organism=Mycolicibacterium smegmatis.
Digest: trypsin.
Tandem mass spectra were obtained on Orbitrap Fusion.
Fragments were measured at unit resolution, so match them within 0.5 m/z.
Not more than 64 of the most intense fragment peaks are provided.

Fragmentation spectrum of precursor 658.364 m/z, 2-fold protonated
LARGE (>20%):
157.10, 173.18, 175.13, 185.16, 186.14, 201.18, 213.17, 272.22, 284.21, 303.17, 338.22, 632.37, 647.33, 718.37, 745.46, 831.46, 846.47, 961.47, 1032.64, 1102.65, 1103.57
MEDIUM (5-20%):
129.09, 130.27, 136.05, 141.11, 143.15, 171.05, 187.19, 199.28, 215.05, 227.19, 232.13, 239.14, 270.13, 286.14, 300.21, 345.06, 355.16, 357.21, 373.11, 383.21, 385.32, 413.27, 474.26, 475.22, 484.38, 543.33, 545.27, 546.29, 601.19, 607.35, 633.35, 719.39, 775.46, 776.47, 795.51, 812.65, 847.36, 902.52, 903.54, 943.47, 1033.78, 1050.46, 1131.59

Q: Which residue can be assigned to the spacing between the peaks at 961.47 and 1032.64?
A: A gap of 71.17 fits alanine (A), residue mass 71.04.

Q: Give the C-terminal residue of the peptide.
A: Arginine (R)

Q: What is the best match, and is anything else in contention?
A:
- LAVADTIGTTTPR [99%]

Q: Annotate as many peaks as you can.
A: a2 or y1-18 = 157.10, y1 = 175.13, b2 = 185.16, y2 = 272.22, b3 = 284.21, b4 = 355.16, y3 or y7^2+ = 373.11, y4 = 474.26, a6 = 543.33, y6 = 632.37, y6 iso1 = 633.35, y7 = 745.46, y8 = 846.47, y8 iso1 = 847.36, b10 or y9-18 = 943.47, y9 = 961.47, y10 = 1032.64, y10 iso1 = 1033.78, y11 = 1131.59

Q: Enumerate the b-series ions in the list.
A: b2, b3 and b4.

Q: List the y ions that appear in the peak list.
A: y1, y2, y4, y6, y7, y8, y9, y10 and y11.